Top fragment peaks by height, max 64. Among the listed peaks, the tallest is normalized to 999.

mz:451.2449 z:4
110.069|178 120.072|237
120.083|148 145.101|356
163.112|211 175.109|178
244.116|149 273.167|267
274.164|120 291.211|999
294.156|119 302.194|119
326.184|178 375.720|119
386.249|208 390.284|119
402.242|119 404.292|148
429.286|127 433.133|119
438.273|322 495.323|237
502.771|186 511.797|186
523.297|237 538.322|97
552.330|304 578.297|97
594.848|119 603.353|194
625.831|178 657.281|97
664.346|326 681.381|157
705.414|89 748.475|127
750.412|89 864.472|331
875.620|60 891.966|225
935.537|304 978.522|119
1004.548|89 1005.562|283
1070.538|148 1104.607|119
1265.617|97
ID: (itraq4)-QLHQVNASVENFK(itraq4)
Confidence: 99%
Calculated mass: 1800.9726 Da; Precursor mass error: -12.3 ppm; Explained intensity: 51%; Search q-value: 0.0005; Residues the ladder does not order: A7-V9
Assignments:
H immonium 110.069
F immonium 120.083
b1 273.167
y1 291.211
b4^2 326.184
b5^2 375.720
b2 386.249
y2 438.273
a3 495.323
b8-H2O^2 502.771
b3 523.297
y3 552.330
b10^2 625.831
y4-NH3 664.346
y4 681.381
b6 864.472
b8-H2O 1004.548
b9-NH3 1104.607

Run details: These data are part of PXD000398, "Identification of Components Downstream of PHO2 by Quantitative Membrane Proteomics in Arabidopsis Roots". The sample derives from Arabidopsis thaliana. Sample details: material: root; fraction: SCX fraction 48. Protease: trypsin. For these measurements the instrument was TripleTOF 5600.